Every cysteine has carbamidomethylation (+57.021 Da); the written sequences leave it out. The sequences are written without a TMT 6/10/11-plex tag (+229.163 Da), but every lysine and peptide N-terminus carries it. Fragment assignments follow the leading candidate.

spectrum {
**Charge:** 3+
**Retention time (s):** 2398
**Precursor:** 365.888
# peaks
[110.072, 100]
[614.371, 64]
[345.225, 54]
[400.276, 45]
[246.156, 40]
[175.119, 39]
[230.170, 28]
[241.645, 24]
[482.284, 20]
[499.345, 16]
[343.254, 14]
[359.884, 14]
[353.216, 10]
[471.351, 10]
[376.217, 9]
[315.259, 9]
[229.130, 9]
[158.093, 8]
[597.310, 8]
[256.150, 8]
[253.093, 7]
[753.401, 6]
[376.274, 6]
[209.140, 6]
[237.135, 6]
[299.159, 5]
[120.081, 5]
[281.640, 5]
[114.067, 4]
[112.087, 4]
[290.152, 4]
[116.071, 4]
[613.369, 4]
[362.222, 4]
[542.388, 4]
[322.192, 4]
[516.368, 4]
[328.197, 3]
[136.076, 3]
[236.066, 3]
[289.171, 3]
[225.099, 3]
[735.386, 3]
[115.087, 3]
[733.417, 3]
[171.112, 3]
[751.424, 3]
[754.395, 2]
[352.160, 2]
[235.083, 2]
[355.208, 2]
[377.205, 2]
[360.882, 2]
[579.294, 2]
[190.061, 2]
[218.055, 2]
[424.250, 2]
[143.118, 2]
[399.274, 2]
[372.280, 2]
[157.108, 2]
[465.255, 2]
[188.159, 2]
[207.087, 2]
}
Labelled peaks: {"175.119": "y1+ +R", "246.156": "y2+ +A", "345.225": "y3+ +V", "482.284": "y4+ +H", "241.645": "y4++", "597.310": "y5+ +D", "299.159": "y5++", "753.401": "y7+ +GV", "377.205": "y7++", "343.254": "b1+ +I", "400.276": "b2+ +G", "499.345": "b3+ +V", "614.371": "b4+ +D", "751.424": "b5+ +H", "376.217": "b5++", "157.108": "y1-H2O+", "158.093": "y1-NH3+", "229.130": "y2-NH3+", "328.197": "y3-NH3+", "465.255": "y4-NH3+", "290.152": "y5-H2O++", "735.386": "y7-H2O+", "733.417": "b5-H2O+", "315.259": "a1+", "372.280": "a2+", "471.351": "a3+", "359.884": "precursor-H2O+++", "143.118": "internal VA-CO", "171.112": "internal VA", "209.140": "internal HV-CO", "225.099": "internal DH-CO", "237.135": "internal HV", "253.093": "internal DH", "352.160": "internal VDH", "110.072": "imm(H)", "112.087": "imm(R-NH3)", "230.170": "intact tag"}
First choice: IGVDHVAR - 0.99
Explained intensity: 86% | Bonds covered: 7 of 7 | Source protein: COP9 signalosome complex subunit 6 (Cops6, O88545) | Position in protein: 195-202 | Order not shown by the fragments: none

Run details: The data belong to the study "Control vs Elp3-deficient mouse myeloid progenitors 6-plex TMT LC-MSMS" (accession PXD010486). This one is from Mus musculus. The study asks how loss of the tRNA-modifying Elongator subunit Elp3 changes the proteome of mouse bone marrow myeloid progenitors. Three pooled control (Elp3fl/fl) and three Elp3-deficient (Elp3fl/fl vav-iCre) samples were labelled with TMT 6-plex, combined and analysed together. Recorded for this sample: material: bone marrow myeloid progenitor cells (Lineage- Sca1- Kit+); genotypes mixed: control (Elp3 floxed) and Elp3-deficient (Elp3 floxed vav-iCre), 3 each. The proteins underwent trypsin digestion. Source instrument: Q Exactive.